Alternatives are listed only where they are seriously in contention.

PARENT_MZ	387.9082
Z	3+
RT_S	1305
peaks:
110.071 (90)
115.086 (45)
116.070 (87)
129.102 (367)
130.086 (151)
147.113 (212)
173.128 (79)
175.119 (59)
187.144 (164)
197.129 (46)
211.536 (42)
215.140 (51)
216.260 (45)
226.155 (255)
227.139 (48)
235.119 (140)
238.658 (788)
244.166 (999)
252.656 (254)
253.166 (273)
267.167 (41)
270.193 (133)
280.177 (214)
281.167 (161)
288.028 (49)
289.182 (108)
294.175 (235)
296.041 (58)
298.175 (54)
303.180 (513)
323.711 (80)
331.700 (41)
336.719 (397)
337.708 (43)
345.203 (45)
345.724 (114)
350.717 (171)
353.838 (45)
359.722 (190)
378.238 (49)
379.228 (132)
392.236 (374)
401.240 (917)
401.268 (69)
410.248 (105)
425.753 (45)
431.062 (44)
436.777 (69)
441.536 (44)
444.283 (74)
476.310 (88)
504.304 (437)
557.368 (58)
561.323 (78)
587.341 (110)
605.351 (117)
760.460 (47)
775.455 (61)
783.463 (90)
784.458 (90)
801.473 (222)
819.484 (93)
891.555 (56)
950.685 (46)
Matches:
  LRPHTLTVPK, probability 0.99
PTMs: none
Chemical formula: C53H92N16O13
Mass error: -0.2 ppm
Share of listed intensity explained: 64%
Bonds covered: 7 of 9
Protein match: Nucleotidyl transferase (Fjoh_1064, A5FL23)
Position in protein: 14-23
Observed mass: 1160.703 Da
Peaks accounted for: y1 = 147.113, y2 = 244.166, y4 = 444.283, y5 = 557.368, b2 = 270.193, b4 = 504.304, b4++ = 252.656, b5 = 605.351, b5++ = 303.180, b6++ = 359.722, b7 = 819.484, b7++ = 410.248, y1-H2O = 129.102, y1-NH3 = 130.086, y2-H2O = 226.155, y2-NH3 = 227.139, b2-NH3 = 253.166, b3-H2O++ = 175.119, b5-H2O = 587.341, b5-H2O++ = 294.175, b6-H2O++ = 350.717, b7-H2O = 801.473, b7-H2O++ = 401.240, a4 = 476.310, internal-TL-CO = 187.144, internal-VP = 197.129, internal-TL = 215.140, internal-PH = 235.119, internal-TVP = 298.175, imm. H = 110.071

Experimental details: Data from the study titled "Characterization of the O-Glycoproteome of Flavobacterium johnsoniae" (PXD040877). The origin of the sample is Flavobacterium johnsoniae UW101. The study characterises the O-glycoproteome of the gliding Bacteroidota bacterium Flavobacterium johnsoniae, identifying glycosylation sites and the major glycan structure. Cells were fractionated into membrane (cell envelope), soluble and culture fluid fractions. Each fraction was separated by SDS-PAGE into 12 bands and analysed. Recorded for this sample: strain: UW101; extract: SDS-PAGE gel bands, trypsin digest. The peptides result from digestion with trypsin. Recorded on Orbitrap Fusion Lumos.